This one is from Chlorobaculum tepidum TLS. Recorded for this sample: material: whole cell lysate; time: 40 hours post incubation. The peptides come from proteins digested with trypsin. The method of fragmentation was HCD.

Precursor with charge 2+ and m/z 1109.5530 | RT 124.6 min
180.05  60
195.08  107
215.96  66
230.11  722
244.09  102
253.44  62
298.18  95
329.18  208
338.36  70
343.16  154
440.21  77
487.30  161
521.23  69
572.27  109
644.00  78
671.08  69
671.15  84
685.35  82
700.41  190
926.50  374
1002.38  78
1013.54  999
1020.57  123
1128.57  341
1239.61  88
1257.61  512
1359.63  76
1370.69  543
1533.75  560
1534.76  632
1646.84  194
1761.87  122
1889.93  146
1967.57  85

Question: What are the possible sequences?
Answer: TQVGADIYIEDSPENVAQLR
Confidence: near certain

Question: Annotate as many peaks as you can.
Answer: b2 (230.11), int(EN) (244.09), b3 (329.18), int(ENV) (343.16), b5-NH3 (440.21), y4 (487.30), int(YIED) (521.23), b6 (572.27), b7 (685.35), y6 (700.41), y8 (926.50), y9 (1013.54), y10 (1128.57), y11-H2O (1239.61), y11 (1257.61), y12 (1370.69), y13 (1533.75), y13 M+1 (1534.76), y14 (1646.84), y15 (1761.87), y17 (1889.93)

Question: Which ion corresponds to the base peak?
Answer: m/z 1013.54 is labelled y9, which refers to the last 9 residues (SPENVAQLR), charge 1+.